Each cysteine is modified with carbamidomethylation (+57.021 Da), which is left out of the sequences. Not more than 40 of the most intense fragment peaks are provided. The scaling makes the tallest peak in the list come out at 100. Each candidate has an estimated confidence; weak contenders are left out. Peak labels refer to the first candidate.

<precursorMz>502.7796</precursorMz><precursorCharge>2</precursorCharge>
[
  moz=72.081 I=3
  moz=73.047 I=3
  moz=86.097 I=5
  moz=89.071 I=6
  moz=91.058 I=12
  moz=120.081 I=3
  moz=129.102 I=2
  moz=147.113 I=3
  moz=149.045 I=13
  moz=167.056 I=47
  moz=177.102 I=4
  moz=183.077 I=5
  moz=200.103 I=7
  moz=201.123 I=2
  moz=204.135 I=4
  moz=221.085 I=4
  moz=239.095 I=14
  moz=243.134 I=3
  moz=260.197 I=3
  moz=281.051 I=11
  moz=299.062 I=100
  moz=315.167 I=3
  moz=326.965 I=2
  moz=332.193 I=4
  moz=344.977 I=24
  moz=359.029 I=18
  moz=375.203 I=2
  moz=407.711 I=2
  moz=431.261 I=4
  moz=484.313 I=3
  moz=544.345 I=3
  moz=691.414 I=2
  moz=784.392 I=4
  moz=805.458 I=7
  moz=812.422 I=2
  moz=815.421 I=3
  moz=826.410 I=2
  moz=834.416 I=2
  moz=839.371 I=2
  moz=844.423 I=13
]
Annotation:
* 147.11 = y_1 +K
* 204.14 = y_2 +G
* 332.19 = y_3 +Q
* 431.26 = y_4 +V
* 544.35 = y_5 +L
* 691.41 = y_6 +F
* 805.46 = y_7 +N
* 200.10 = b_2 +AQ
* 129.10 = y_1-H2O
* 315.17 = y_3-NH3
* 183.08 = b_2-NH3
* 784.39 = b_7-NH3
* 72.08 = immonium V
* 86.10 = immonium L/I
* 120.08 = immonium F
Match: AQNFLVQGK
Chance of being right: 99%
Alternatives: none found
PTMs: none
Calculated mass: 1003.5451 Da
Intensity explained: 17%
Backbone bonds with an ion: 7 of 8
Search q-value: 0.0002
Protein match: Putative Mn2+-dependent serine/threonine protein kinase (NVIE_007880, A0A060HP79)
Protein positions: 144-152
Measured neutral mass: 1003.545 Da

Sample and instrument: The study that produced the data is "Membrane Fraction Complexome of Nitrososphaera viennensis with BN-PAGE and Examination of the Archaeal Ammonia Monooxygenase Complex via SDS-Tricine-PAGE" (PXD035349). Sample source (organism): Nitrososphaera viennensis EN76. Recorded for this sample: strain: EN76; material: membrane fraction; medium: freshwater medium with ammonium chloride and pyruvate; setting: continuous bioreactor culture; extract: n-dodecyl-beta-D-maltoside solubilised membrane proteins, gel bands. The protease here was trypsin. Mass spectrometer used: Q Exactive HF. Fragment m/z values are singly charged equivalents where a charge could be assigned, and as recorded otherwise.